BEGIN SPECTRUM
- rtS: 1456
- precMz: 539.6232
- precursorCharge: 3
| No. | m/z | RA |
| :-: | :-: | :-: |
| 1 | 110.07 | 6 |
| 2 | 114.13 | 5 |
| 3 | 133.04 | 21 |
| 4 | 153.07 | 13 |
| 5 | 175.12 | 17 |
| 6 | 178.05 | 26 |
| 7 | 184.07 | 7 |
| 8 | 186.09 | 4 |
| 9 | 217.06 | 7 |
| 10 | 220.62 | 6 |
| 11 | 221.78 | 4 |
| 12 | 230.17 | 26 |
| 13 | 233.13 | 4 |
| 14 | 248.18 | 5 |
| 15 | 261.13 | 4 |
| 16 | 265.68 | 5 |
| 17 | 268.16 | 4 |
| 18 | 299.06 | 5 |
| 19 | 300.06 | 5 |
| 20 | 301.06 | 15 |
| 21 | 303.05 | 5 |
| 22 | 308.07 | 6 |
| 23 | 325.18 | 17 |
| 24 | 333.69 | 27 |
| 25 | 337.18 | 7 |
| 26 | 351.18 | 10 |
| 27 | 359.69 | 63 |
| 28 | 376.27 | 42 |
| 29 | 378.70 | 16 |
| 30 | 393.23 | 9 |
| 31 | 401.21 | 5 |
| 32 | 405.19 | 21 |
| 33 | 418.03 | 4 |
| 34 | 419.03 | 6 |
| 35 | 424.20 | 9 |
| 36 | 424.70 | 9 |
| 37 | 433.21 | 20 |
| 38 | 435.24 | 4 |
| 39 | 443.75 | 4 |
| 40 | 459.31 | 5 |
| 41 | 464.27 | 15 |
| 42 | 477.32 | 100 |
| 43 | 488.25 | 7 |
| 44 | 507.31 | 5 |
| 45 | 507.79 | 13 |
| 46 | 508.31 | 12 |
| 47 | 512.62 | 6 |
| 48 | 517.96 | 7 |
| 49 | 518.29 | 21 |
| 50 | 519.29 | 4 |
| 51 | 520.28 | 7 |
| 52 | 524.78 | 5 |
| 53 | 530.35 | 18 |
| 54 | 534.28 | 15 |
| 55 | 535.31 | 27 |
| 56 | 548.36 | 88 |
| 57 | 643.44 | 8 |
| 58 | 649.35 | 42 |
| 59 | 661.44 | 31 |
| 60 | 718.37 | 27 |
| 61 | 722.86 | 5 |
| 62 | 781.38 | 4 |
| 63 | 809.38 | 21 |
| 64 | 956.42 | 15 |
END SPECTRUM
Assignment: [TMT6plex]-YAANC[Carbamidomethyl]M[Oxidation]LATK[TMT6plex] (secure)
Theoretical neutral mass: 1615.8468 Da; From protein: UDP-glucose 6-dehydrogenase (DQK91_06730, A0A6P1ZMD2); Residues: 211-220; Organism: Oceanidesulfovibrio marinus; Residues the ladder does not order: none
Peak assignments: 376.27 y1; 477.32 y2; 548.36 y3; 661.44 y4; 393.23 b1; 464.27 b2; 535.31 b3; 649.35 b4; 809.38 b5; 956.42 b6; 459.31 y2-H2O; 530.35 y3-H2O; 265.68 y3-H2O++; 643.44 y4-H2O; 507.31 a3; 518.29 prec-CH4SO+++; 186.09 internal-AN; 233.13 internal-M[Oxidation]L-CO; 261.13 internal-M[Oxidation]L; 308.07 internal-C[Carbamidomethyl]M[Oxidation]; 133.04 immonium C(cam); 230.17 whole tag

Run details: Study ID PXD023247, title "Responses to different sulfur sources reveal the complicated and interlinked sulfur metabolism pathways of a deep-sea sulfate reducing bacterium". Species of origin: Oceanidesulfovibrio marinus. The sample: run type: fraction series; strain: CS1; material: cells. Digest: trypsin. Instrument: Q Exactive Plus, HCD.